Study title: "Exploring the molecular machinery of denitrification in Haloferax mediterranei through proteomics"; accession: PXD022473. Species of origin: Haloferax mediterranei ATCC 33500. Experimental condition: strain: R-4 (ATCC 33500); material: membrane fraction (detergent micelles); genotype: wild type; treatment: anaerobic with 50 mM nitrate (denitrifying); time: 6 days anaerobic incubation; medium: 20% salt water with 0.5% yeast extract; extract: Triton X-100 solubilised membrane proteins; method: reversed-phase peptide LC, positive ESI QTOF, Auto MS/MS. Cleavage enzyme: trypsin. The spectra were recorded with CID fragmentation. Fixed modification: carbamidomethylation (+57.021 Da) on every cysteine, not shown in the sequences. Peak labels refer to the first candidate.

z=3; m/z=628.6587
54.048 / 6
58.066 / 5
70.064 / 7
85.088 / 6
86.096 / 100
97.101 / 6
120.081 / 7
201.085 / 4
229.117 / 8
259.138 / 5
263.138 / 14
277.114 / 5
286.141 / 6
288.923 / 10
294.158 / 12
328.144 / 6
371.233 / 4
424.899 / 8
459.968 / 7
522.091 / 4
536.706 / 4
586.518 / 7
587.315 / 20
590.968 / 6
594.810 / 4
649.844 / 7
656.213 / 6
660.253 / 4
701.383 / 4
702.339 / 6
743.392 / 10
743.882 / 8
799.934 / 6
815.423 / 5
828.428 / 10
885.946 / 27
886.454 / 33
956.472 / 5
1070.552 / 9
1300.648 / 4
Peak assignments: none
Match: unknown
Observed mass: 1882.954 Da